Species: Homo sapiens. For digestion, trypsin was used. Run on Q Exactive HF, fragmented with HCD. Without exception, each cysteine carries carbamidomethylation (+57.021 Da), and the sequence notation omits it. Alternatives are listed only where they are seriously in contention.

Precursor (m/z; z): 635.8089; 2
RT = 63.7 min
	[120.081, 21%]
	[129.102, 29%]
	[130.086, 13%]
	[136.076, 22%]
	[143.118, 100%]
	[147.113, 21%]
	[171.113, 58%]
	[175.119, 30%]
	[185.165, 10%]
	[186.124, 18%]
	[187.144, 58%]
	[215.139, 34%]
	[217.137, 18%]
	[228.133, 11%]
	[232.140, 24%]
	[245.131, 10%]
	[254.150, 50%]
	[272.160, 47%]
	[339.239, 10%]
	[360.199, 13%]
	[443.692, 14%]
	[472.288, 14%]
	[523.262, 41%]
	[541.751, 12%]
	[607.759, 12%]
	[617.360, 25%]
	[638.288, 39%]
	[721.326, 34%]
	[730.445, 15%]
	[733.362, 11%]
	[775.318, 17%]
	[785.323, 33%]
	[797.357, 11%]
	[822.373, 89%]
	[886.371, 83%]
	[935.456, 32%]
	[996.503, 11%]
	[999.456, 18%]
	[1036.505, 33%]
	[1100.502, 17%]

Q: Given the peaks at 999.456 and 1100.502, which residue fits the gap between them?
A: The spacing comes out at 101.046. That corresponds to threonine (T), residue mass 101.048.

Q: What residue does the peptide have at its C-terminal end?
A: Arginine (R)

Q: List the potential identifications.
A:
1. GITLTM(ox)DYQGR [99%]

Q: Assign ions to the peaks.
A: imm. Y 136.076; a2 143.118; b2 171.113; y1 175.119; int. IT-CO 187.144; int. IT 215.139; y2 232.140; b3-H2O 254.150; b3 272.160; y3 360.199; y7^2 443.692; y4 523.262; y9-H2O^2 541.751; y5 638.288; y6-CH4SO 721.326; y6 785.323; y7-CH4SO 822.373; y7 886.371; y8-CH4SO 935.456; y8 999.456; y9-CH4SO 1036.505; y9 1100.502

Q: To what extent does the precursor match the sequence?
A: Theoretical m/z 635.8084; mass error +0.7 ppm.

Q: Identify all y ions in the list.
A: y1, y2, y3, y4, y5, y6, y7, y8 and y9.

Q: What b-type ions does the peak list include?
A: b2 and b3.